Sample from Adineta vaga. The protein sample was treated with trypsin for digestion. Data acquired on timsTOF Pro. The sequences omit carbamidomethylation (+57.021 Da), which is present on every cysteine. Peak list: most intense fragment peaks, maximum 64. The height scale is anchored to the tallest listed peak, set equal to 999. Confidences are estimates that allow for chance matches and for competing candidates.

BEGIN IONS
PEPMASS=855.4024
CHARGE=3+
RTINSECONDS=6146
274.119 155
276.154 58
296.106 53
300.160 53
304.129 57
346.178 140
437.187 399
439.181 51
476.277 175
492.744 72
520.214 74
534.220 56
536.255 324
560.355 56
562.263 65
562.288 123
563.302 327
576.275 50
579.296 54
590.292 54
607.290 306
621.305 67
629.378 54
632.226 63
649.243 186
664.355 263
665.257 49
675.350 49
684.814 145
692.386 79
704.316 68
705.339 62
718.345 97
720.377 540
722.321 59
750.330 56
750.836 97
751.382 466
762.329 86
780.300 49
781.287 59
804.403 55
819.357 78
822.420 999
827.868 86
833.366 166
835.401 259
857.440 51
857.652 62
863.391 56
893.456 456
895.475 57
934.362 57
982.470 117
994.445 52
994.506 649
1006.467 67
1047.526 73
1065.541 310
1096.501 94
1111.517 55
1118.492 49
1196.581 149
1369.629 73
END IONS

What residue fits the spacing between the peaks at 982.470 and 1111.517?
Observed 129.047, residue mass 129.043, matched to glutamate (E).

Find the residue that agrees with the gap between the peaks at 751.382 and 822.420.
The spacing of 71.038 matches alanine (A), whose residue mass is 71.037.

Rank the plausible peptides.
LCYVALDFEQEMATAASTSSLEK
Reliability: 99%

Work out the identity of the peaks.
822.420 (y8), 994.506 (y10), 720.377 (b6), 751.382 (y7), 893.456 (y9), 437.187 (b3), 563.302 (y5), 536.255 (b4), 1065.541 (y11), 607.290 (b5), 664.355 (y6), 835.401 (b7), 476.277 (y4), 274.119 (b2), 1196.581 (y12), 982.470 (b8), 718.345 (y14-H2O++), 1047.526 (y11-H2O), 1006.467 (y19-NH3++), 276.154 (y2), 534.220 (internal FEQE), 1111.517 (b9), 804.403 (y8-H2O), 579.296 (a5)

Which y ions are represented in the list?
y2, y4, y5, y6, y7, y8, y9, y10, y11 and y12.

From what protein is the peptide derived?
Actin (EDS130_LOCUS10977, A0A814A413, Adineta ricciae), residues 217 to 239; the same sequence is also encoded elsewhere (other genes: 8).

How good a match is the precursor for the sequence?
Theory gives m/z 855.4013; the error is then +1.2 ppm.